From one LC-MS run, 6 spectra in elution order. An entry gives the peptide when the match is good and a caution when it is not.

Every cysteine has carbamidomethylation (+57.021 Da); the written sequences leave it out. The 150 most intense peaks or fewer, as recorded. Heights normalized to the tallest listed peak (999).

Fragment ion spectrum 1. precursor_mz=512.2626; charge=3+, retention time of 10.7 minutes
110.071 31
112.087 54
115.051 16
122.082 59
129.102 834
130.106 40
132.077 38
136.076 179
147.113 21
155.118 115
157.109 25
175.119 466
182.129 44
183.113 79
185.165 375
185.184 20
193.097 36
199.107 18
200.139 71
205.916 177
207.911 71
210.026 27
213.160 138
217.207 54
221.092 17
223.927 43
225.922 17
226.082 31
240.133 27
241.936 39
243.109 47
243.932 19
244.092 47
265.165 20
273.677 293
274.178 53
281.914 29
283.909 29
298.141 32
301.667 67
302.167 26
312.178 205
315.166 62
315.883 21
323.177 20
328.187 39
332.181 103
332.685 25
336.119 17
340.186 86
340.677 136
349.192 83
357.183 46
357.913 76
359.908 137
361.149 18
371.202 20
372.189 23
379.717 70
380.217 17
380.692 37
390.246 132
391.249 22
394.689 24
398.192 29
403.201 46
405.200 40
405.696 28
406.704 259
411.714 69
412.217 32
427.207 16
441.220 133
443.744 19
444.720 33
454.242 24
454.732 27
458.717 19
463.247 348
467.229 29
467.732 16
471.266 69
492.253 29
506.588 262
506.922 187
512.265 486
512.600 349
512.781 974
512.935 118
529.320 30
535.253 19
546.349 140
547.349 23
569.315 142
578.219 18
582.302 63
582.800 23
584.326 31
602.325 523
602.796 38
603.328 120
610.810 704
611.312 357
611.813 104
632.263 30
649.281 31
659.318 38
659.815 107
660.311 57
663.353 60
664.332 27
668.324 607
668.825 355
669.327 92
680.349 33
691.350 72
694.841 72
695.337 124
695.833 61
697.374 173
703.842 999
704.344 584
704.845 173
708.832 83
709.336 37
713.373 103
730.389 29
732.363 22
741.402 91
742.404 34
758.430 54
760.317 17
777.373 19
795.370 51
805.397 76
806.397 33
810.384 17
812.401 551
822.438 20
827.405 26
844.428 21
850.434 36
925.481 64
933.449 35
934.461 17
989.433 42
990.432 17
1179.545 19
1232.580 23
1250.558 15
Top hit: not identified
Precursor neutral mass: 1533.766 Da
Some peaks fit a peptide that may have been co-isolated: VLDQKEHR [z=2] - 175.119 y1, 213.160 b2, 312.178 y2, 328.187 b3, 441.220 y3, 569.315 y4, 697.374 y5, 812.401 y6, 925.481 y7

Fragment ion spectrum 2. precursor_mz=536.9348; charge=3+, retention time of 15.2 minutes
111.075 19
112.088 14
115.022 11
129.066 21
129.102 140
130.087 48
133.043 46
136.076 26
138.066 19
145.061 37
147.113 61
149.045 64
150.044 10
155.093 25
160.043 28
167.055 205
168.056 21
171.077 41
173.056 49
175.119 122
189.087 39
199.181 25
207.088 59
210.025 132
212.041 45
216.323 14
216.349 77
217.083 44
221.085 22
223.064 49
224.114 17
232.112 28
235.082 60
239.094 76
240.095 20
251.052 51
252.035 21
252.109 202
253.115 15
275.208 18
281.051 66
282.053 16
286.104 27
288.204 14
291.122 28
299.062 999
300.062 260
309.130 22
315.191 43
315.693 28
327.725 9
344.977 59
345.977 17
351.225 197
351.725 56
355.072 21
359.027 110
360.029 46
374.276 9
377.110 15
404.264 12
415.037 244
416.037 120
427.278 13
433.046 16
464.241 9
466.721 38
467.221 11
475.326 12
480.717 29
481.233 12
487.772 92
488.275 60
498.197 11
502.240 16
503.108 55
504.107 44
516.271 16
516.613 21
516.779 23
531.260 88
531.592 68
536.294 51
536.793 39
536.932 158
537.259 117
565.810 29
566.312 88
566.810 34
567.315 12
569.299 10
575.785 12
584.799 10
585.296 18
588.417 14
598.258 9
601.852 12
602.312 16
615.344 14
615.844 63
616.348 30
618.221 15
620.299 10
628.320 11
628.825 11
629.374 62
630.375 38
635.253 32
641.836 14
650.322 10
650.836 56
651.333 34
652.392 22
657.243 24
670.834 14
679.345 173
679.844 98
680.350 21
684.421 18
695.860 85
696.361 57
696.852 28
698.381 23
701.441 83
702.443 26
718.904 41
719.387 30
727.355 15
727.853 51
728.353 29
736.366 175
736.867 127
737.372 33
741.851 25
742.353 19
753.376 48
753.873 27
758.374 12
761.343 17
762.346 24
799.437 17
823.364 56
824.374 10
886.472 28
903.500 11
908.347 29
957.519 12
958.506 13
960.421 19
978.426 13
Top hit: HNGPNDASDGTVRLR (99%)
Modifications: none
Formula: C64H105N25O24
Calculated monoisotopic mass: 1607.7764 Da
Precursor error: +3.8 ppm
Bonds covered: 9 of 14
Precursor neutral mass: 1607.783 Da
Fragment annotation: 112.088 immonium R-NH3, 175.119 y1, 224.114 a2, 235.082 b2-NH3, 252.109 b2, 253.115 b2 M+1, 288.204 y2, 291.122 b3-H2O, 309.130 b3, 351.225 y6^2, 351.725 y6^2 M+1, 427.278 y3-NH3, 487.772 y9^2, 488.275 y9^2 M+1, 531.260 prec-NH3^3, 531.592 prec-NH3^3 M+1, 536.932 prec^3, 602.312 y11^2, 618.221 b6-NH3, 635.253 b6, 650.836 y12^2, 651.333 y12^2 M+1, 670.834 y13-NH3^2, 679.345 y13^2, 679.844 y13^2 M+1, 680.350 y13^2 M+2, 684.421 y6-NH3, 701.441 y6, 702.443 y6 M+1, 727.355 y14-H2O^2, 727.853 y14-NH3^2, 728.353 y14-NH3^2 M+1, 736.366 y14^2, 736.867 y14^2 M+1, 737.372 y14^2 M+2, 799.437 y7-NH3, 886.472 y8-NH3, 903.500 y8, 908.347 b9, 957.519 y9-NH3

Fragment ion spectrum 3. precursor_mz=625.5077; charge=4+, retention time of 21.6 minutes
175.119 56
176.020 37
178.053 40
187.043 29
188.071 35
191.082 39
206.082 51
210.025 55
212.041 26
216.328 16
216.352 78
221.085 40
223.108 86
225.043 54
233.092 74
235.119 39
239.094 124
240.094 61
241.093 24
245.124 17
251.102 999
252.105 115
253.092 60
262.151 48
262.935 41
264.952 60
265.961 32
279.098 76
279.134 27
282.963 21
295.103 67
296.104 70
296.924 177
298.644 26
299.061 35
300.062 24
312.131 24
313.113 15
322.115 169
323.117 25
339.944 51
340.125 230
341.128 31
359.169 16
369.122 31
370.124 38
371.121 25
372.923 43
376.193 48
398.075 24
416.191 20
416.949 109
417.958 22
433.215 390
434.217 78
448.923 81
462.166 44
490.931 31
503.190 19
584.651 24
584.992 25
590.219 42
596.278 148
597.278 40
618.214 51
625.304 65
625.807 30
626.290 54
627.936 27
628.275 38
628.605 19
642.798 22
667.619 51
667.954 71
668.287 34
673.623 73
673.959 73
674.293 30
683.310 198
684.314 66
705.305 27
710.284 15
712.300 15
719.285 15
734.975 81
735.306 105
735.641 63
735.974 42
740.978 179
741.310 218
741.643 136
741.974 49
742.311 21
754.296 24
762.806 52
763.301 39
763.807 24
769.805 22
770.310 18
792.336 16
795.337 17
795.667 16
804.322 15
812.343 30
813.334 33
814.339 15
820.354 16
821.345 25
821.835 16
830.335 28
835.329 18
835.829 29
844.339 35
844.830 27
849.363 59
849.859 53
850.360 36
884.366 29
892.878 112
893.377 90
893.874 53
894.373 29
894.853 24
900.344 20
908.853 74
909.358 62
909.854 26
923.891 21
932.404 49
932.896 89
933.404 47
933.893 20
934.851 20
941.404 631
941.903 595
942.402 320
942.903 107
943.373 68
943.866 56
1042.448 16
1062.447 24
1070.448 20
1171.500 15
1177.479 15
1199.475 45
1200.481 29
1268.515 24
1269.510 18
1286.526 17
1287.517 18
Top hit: DYSDHPSGGSYRDSYESYGNSR (99%)
Modifications: none
Formula: C104H143N31O42
Calculated monoisotopic mass: 2498.0007 Da
Precursor error: +0.4 ppm
Bonds covered: 17 of 21
Precursor neutral mass: 2498.002 Da
Fragment annotation: 175.119 y1, 235.119 internal-HP, 245.124 y2-NH3, 251.102 a2, 252.105 a2 M+1, 253.092 internal-DH, 262.151 y2, 279.098 b2, 298.644 y5^2, 322.115 internal-SDH-H2O, 323.117 internal-SDH-H2O M+1, 340.125 internal-SDH, 341.128 internal-SDH M+1, 359.169 y3-NH3, 376.193 y3, 416.191 y4-NH3, 433.215 y4, 434.217 y4 M+1, 503.190 internal-YSDH, 590.219 a5, 596.278 y5, 597.278 y5 M+1, 618.214 b5, 627.936 y17^3, 628.275 y17^3 M+1, 628.605 y17^3 M+2, 673.623 y18^3, 673.959 y18^3 M+1, 674.293 y18^3 M+2, 683.310 y6, 684.314 y6 M+1, 710.284 b13-H2O^2, 719.285 b13^2, 740.978 y20^3, 741.310 y20^3 M+1, 741.643 y20^3 M+2, 741.974 y20^3 M+3, 754.296 b14-NH3^2, 762.806 b14^2, 763.301 b14^2 M+1, 763.807 b14^2 M+2, 792.336 y13^2, 795.337 y21^3, 795.667 y21^3 M+1, 812.343 y7, 835.329 b15-H2O^2, 835.829 b15-NH3^2, 844.339 b15^2, 849.363 y15^2, 849.859 y15^2 M+1, 850.360 y15^2 M+2, 884.366 y16-NH3^2, 892.878 y16^2, 893.377 y16^2 M+1, 893.874 y16^2 M+2, 894.373 y16^2 M+3, 900.344 b16-NH3^2, 908.853 b16^2, 909.358 b16^2 M+1, 909.854 b16^2 M+2, 932.404 y17-H2O^2, 932.896 y17-NH3^2, 933.404 y17-NH3^2 M+1, 941.404 y17^2, 941.903 y17^2 M+1, 942.402 y17^2 M+2, 942.903 y17^2 M+3, 943.373 b17-H2O^2, 943.866 b17-H2O^2 M+1, 1062.447 y9, 1177.479 y10

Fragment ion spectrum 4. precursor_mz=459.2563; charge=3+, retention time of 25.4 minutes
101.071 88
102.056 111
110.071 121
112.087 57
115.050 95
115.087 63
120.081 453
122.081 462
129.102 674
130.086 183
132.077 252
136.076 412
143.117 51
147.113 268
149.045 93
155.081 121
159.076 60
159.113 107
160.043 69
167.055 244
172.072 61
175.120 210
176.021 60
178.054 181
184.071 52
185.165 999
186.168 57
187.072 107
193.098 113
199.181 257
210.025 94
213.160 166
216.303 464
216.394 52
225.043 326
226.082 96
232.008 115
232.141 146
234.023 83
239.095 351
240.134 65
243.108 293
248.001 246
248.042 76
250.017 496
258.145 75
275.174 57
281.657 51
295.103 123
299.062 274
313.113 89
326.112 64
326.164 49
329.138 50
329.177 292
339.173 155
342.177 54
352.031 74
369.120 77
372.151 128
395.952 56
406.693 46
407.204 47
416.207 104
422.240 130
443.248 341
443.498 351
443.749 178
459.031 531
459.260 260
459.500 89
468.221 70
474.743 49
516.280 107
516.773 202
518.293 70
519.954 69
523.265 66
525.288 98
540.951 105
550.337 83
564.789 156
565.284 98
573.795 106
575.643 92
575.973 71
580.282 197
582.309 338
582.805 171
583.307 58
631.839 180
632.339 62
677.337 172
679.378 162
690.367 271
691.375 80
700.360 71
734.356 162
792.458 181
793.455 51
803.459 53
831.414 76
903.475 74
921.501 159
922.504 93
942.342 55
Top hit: LVNQEIEKFQK (99%)
Modifications: none
Formula: C62H102N16O19
Calculated monoisotopic mass: 1374.7507 Da
Precursor error: -2.6 ppm
Bonds covered: 10 of 10
Precursor neutral mass: 1374.747 Da
Fragment annotation: 101.071 immonium Q, 102.056 immonium E, 120.081 immonium F, 129.102 y1-H2O, 130.086 y1-NH3, 147.113 y1, 185.165 a2, 186.168 a2 M+1, 213.160 b2, 258.145 y2-NH3, 275.174 y2, 342.177 internal-VNQ, 372.151 internal-NQE, 422.240 y3, 459.260 prec^3, 516.280 y8-H2O^2, 516.773 y8-NH3^2, 525.288 y8^2, 550.337 y4, 573.795 y9-NH3^2, 582.309 y9^2, 582.805 y9^2 M+1, 583.307 y9^2 M+2, 631.839 y10^2, 632.339 y10^2 M+1, 679.378 y5, 792.458 y6, 793.455 y6 M+1, 903.475 y7-H2O, 921.501 y7, 922.504 y7 M+1
Likely interfering peptide: GGGGNFGPGPGSNFR [z=3] - 115.050 b2, 172.072 b3, 175.120 y1, 523.265 y4, 580.282 y5, 677.337 y6, 734.356 y7, 831.414 y8

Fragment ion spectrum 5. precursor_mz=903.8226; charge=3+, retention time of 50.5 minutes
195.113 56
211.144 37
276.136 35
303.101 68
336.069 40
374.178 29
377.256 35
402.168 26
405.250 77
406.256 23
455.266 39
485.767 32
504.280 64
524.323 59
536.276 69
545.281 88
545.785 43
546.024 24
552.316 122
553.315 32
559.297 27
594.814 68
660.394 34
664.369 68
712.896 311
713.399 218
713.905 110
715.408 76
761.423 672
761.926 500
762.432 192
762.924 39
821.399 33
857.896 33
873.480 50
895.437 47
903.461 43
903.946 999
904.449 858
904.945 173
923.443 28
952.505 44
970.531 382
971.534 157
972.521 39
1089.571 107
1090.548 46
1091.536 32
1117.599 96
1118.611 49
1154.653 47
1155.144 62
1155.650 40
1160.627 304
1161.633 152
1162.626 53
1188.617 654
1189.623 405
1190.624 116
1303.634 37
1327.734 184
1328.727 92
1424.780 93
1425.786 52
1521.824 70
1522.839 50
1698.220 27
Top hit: (ac)-MEVPPRLSHVPPPLFPSAPATLASR (90%)
Modifications: acetylation on the N-terminus
Formula: C124H197N33O33S
Calculated monoisotopic mass: 2708.4472 Da
Precursor error: -0.5 ppm
Bonds covered: 10 of 24
Precursor neutral mass: 2708.446 Da
Fragment annotation: 195.113 internal-PP, 211.144 internal-PL, 303.101 b2, 374.178 a3, 402.168 b3, 405.250 internal-PPPL, 406.256 internal-PPPL M+1, 455.266 internal-PPLF, 485.767 y10^2, 536.276 b9-H2O^2, 545.281 b9^2, 545.785 b9^2 M+1, 552.316 internal-PPPLF, 553.315 internal-PPPLF M+1, 559.297 y11^2, 594.814 b10^2, 664.369 y13^2, 712.896 y14^2, 713.399 y14^2 M+1, 713.905 y14^2 M+2, 715.408 y7, 761.423 y15^2, 761.926 y15^2 M+1, 762.432 y15^2 M+2, 873.480 y9, 970.531 y10, 971.534 y10 M+1, 1117.599 y11, 1118.611 y11 M+1, 1154.653 y22^2, 1160.627 a10, 1161.633 a10 M+1, 1188.617 b10, 1189.623 b10 M+1, 1190.624 b10 M+2, 1327.734 y13, 1328.727 y13 M+1, 1424.780 y14, 1425.786 y14 M+1, 1521.824 y15, 1522.839 y15 M+1

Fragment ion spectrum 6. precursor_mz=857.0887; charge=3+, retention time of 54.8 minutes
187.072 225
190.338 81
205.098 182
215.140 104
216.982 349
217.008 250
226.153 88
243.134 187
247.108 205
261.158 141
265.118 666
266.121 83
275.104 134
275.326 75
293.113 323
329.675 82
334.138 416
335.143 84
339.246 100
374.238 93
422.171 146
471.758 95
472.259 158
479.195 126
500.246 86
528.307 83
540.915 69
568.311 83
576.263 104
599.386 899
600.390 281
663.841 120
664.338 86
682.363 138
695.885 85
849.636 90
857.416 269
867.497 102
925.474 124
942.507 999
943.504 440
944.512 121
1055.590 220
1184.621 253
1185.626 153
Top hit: EYFGEFGEIEAIELPMDPKLNK (90%)
Modifications: none
Formula: C118H177N25O37S
Calculated monoisotopic mass: 2568.2458 Da
Precursor error: -0.6 ppm
Bonds covered: 7 of 21
Precursor neutral mass: 2568.244 Da
Fragment annotation: 187.072 internal-GE, 205.098 internal-FG, 215.140 internal-EI-CO, 226.153 internal-PK, 243.134 internal-EI, 261.158 y2, 265.118 a2, 266.121 a2 M+1, 275.104 b2-H2O, 293.113 b2, 334.138 internal-FGE, 335.143 internal-FGE M+1, 374.238 y3, 422.171 b3-H2O, 471.758 y8^2, 479.195 b4-H2O, 599.386 y5, 600.390 y5 M+1, 682.363 internal-PMDPKL, 925.474 y8-NH3, 942.507 y8, 943.504 y8 M+1, 944.512 y8 M+2, 1055.590 y9, 1184.621 y10, 1185.626 y10 M+1

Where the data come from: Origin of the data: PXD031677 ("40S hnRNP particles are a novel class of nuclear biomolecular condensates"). Sample: Homo sapiens. Digestion protease: trypsin.